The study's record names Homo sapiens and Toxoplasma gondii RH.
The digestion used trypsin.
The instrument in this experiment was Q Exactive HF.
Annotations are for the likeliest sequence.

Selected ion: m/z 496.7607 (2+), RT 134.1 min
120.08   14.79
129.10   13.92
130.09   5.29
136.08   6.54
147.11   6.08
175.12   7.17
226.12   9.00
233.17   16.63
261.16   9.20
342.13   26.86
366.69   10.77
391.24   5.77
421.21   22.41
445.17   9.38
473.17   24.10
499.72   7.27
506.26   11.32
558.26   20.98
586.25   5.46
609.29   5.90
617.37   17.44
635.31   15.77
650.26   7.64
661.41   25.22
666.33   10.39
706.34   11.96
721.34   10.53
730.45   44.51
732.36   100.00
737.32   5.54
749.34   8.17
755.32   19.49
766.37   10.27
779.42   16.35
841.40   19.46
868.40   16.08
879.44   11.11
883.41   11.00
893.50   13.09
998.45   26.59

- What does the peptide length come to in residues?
  Length: 8 residues.

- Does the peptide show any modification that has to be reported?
  No, nothing to report.

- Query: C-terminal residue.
  It is lysine (K).

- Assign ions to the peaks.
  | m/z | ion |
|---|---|
| 120.08 | imm(F) |
| 129.10 | y1-H2O |
| 130.09 | y1-NH3 |
| 147.11 | y1 |
| 233.17 | a2 |
| 261.16 | b2 |
| 342.13 | internal PED |
| 366.69 | y6++ |
| 391.24 | y3 |
| 473.17 | internal PEDM |
| 506.26 | y4 |
| 586.25 | internal PEDML |
| 635.31 | y5 |
| 732.36 | y6 |
| 879.44 | y7 |

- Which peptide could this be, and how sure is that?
  IFPEDMLK, probability 0.99

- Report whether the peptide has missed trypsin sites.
  No.

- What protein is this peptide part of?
  Vacuolar proton pump subunit B (BN1205_070070, B9PQR4, Toxoplasma gondii), residues 468 to 475.